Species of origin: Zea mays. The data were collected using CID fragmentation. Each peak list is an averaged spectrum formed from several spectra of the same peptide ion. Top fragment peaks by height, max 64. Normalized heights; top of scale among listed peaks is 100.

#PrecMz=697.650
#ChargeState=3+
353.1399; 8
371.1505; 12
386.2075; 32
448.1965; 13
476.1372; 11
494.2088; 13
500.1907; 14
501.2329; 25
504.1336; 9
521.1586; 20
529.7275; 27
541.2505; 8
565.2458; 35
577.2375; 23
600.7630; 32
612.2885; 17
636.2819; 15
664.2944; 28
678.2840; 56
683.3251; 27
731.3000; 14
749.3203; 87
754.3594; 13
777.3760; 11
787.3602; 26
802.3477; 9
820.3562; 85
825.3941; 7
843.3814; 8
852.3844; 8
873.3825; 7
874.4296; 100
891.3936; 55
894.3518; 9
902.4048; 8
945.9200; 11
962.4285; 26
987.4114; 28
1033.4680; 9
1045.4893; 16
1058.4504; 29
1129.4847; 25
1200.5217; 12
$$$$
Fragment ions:
  371.15 b4-H2O
  448.20 y4
  494.21 b9^2
  500.19 b5-H2O
  529.73 b10^2
  541.25 int(PEKDA)
  565.25 b11^2
  577.24 y5
  600.76 b12^2
  612.29 int(PEKDAA)
  636.28 b13^2
  678.28 y6
  749.32 y7
  787.36 y16^2
  802.35 y8-H2O
  820.36 y8
  873.38 y9-H2O
  891.39 y9
  902.40 y18^2
  945.92 y19^2
  962.43 y10
  987.41 b9
  1033.47 y11
  1058.45 b10
  1129.48 b11
  1200.52 b12
Peptide candidates:
* (ac)-SASTEPEKDAAAAAATEGDEK [0.99]
PTMs: acetylation on the N-terminus; Formula: C84H135N23O39; Share of listed intensity explained: 66%; Bond coverage: 12 of 20; Stretches of unproven order: S1-A2, T4-E5, P6-D9, G18-K21